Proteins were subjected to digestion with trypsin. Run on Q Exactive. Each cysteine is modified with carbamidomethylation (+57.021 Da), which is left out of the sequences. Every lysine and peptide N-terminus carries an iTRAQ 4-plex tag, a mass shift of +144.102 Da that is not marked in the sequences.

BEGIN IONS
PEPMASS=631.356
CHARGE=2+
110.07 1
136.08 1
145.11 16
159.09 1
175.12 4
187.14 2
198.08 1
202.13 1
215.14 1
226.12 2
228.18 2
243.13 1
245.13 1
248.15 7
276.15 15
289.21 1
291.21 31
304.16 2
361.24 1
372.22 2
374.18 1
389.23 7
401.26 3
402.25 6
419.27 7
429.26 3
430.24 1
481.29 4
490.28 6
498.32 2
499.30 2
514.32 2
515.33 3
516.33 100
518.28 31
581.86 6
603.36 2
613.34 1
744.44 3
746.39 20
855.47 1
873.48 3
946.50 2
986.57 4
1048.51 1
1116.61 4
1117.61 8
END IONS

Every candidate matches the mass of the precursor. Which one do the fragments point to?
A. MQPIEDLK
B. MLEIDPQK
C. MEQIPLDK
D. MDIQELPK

B
Matches (b and y ions) = 3 for A, 10 for B, 4 for C and 3 for D.

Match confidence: high
Peaks accounted for:
- 145.11: whole tag
- 215.14: int LE-CO
- 226.12: int PQ
- 243.13: int LE
- 248.15: a1
- 276.15: b1
- 291.21: y1
- 361.24: a2
- 389.23: b2
- 401.26: y2-H2O
- 402.25: y2-NH3
- 419.27: y2
- 490.28: a3
- 498.32: y3-H2O
- 499.30: y3-NH3
- 516.33: y3
- 518.28: b3
- 613.34: b4-H2O
- 744.44: y5
- 746.39: b5
- 855.47: y6-H2O
- 873.48: y6
- 986.57: y7